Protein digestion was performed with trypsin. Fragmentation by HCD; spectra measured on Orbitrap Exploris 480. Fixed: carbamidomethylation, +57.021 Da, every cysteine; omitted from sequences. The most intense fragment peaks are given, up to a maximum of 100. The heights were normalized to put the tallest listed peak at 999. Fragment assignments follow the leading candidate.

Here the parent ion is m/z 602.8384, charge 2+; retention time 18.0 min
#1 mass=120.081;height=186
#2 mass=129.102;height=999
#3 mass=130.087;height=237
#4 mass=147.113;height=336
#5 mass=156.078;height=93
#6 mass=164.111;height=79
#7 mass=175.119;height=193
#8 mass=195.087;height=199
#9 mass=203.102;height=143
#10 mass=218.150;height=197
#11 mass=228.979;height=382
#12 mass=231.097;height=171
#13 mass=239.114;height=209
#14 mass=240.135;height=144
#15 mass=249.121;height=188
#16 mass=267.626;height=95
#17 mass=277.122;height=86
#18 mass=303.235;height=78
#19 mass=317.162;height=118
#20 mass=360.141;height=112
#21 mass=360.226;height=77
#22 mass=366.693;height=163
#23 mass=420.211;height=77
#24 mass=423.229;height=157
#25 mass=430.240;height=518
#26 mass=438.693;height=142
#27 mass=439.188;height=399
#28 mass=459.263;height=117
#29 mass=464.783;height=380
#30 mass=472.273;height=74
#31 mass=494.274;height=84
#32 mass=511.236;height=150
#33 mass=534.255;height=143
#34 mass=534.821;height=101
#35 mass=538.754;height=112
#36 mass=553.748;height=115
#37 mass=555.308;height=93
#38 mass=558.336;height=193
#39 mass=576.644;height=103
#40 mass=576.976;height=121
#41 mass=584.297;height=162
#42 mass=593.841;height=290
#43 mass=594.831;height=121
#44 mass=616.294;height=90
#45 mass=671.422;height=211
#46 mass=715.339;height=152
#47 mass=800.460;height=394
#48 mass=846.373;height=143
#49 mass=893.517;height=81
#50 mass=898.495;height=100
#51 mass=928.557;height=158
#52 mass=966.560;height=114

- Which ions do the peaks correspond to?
  imm(F) at 120.081, y1 at 175.119, a2 at 249.121, b2 at 277.122, y4 at 430.240, y8^2 at 464.783, b4 at 534.255, y5 at 558.336, p-H2O^2 at 593.841, y6 at 671.422, y7 at 800.460, y8 at 928.557

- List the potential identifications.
  FEKELKPGTR - confident

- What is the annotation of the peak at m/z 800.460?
  Ion y7 is the peak at m/z 800.460: the last 7 residues (ELKPGTR), charge 1+.

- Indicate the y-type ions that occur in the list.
  y1, y4, y5, y6, y7 and y8.

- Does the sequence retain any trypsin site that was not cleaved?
  1, located after K3.

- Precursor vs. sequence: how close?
  Expected m/z 602.8379; deviation +0.9 ppm.